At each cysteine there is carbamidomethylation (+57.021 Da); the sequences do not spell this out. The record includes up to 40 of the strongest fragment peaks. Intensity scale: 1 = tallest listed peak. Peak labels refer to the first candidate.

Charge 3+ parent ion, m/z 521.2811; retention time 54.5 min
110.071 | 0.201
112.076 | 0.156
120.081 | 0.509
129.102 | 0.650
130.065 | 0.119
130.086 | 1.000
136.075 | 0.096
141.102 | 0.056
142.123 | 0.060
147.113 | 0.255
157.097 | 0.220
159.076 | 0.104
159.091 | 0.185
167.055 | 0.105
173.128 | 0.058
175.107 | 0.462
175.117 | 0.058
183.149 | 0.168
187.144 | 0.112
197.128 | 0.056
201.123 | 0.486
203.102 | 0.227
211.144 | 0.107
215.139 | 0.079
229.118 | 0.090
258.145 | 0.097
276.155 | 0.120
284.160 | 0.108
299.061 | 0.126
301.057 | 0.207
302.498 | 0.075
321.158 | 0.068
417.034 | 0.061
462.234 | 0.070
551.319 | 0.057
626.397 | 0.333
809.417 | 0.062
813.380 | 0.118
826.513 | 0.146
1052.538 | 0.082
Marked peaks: 147.113 = y1 | 276.155 = y2 | 462.234 = y3 | 809.417 = y6 | 1052.538 = y8 | 203.102 = b2 | 129.102 = y1-H2O | 130.086 = y1-NH3 | 258.145 = y2-H2O | 175.107 = a2 | 173.128 = int. SL-CO | 183.149 = int. PL-CO | 201.123 = int. SL | 211.144 = int. PL | 551.319 = int. PPLKD | 120.081 = imm(F) | 159.091 = imm(W)
Suggested sequence: TTPPLKDFSLWEK
Posterior probability: 99%
Mods: none | Elemental formula: C74H112N16O21 | Precursor error: +1.7 ppm | Bond coverage: 6 of 12 | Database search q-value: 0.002 | Protein match: Apolipoprotein B-100 (APOB, P04114) | Location: 3143-3155 | Protein's organism: Homo sapiens | Measured neutral mass: 1560.821 Da | Specificity: one end was not made by the enzyme | Residues whose order the peaks leave open: P3-L5, K6-D7, F8-L10

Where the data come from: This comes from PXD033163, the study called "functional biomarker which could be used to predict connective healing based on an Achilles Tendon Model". Material from Homo sapiens was analysed. The sample: material: Achilles tendon biopsy; clinical group: acute Achilles tendon rupture; method: C18 nanoLC, Q Exactive HF, data-dependent HCD. The proteins were cleaved with trypsin. The fragmentation method was HCD.